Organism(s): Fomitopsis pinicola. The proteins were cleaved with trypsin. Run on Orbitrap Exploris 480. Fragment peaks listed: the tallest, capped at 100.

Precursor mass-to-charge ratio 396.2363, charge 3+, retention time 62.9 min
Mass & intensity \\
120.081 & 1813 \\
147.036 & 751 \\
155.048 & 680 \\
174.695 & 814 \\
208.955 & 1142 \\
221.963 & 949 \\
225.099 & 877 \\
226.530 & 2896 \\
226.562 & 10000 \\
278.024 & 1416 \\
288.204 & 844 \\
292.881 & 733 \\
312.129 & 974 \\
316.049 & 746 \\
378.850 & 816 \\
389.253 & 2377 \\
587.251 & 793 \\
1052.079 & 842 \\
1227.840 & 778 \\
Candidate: SHSIFLITIR [very likely, 90%]
Modified residues: none
Chemical formula: C55H91N15O14
Calculated mass: 1185.6870 Da
Precursor error: +0.1 ppm
Explained intensity: 23%
Bonds covered: 4 of 9
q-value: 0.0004
Fragment ions: 120.08 -> imm F; 225.10 -> b2; 288.20 -> y2; 312.13 -> b3; 389.25 -> y3